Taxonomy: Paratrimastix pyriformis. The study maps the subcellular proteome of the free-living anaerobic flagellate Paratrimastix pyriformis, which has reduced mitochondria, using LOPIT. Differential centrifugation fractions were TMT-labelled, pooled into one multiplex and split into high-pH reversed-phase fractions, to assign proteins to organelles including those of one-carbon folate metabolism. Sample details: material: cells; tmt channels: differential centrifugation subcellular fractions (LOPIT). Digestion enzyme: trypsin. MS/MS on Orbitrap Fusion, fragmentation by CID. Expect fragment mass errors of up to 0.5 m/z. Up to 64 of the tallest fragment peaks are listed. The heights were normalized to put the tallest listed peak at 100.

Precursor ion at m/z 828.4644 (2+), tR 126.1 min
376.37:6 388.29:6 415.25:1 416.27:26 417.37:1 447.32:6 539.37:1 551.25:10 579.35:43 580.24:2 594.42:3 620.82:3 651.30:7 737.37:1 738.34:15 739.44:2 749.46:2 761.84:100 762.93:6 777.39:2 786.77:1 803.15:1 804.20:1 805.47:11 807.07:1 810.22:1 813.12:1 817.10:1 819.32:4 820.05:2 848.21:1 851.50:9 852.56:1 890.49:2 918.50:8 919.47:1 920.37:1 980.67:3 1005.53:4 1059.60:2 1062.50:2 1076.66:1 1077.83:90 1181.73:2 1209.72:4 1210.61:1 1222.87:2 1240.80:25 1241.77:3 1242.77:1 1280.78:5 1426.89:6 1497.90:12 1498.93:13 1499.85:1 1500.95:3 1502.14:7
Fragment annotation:
376.37,y1
388.29,a1
416.27,b1
417.37,b1 M+1
447.32,y2
551.25,a2
579.35,b2
580.24,b2 M+1
594.42,y3
620.82,y9++
651.30,y4
738.34,y5
739.44,y5 M+1
805.47,b4
851.50,y6
852.56,y6 M+1
918.50,b5
919.47,b5 M+1
980.67,y7
1005.53,b6
1077.83,y8
1209.72,b8
1210.61,b8 M+1
1240.80,y9
1241.77,y9 M+1
1280.78,b9
Leading candidate: (tmt)-WYPEISGFAK(tmt)
Probability correct: 0.99
Mods: a TMT 6/10/11-plex tag on the N-terminus and a TMT 6/10/11-plex tag on K10; Precursor mass error: +1.1 ppm; Share of listed intensity explained: 62%; Cleavages seen: 9 of 9; From protein: Rho-related protein rac1A (PAPYR_7226, A0ABQ8UJ44); Organism: Paratrimastix pyriformis; Stretches of unproven order: none